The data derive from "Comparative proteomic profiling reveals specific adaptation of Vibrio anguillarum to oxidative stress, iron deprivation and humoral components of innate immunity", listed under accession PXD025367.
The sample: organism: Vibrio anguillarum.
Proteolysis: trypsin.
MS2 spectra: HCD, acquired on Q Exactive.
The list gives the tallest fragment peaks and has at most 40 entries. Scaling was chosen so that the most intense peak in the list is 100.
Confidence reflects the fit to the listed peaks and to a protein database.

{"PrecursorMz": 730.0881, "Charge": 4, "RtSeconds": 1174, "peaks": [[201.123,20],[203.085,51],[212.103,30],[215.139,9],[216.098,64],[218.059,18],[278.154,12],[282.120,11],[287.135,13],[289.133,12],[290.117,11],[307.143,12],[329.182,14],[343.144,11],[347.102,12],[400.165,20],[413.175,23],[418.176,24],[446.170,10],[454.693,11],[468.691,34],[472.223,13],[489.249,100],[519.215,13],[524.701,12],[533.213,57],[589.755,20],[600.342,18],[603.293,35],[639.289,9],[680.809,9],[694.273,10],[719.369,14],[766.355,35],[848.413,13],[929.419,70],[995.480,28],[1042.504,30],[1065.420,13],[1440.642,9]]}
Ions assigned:
- 719.369: y6
- 848.413: y7
- 995.480: y8
- 1440.642: y12
- 282.120: b3
- 694.273: b7
- 468.691: b10(2+)
- 1065.420: b11
- 533.213: b11(2+)
- 589.755: b12(2+)
- 639.289: b13(2+)
- 603.293: y10-18(2+)
- 524.701: b11-17(2+)
- 680.809: b14-18(2+)
- 347.102: int(NCE)
- 418.176: int(TVNC)
- 446.170: int(VNCE)
Candidates, best first:
* GSHSHGMGGQEIVTVNCEVFENENSKK - 0.90
Chemical formula: C120H189N37O44S2 | Calculated mass: 2916.3131 Da | Matched intensity: 34% | Cleavages seen: 10 of 26 | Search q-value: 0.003 | Measured neutral mass: 2916.323 Da | Order taken from the database: G1-H3, S4-M7, G8-Q10, T14-V15, N16-V19, N22-K27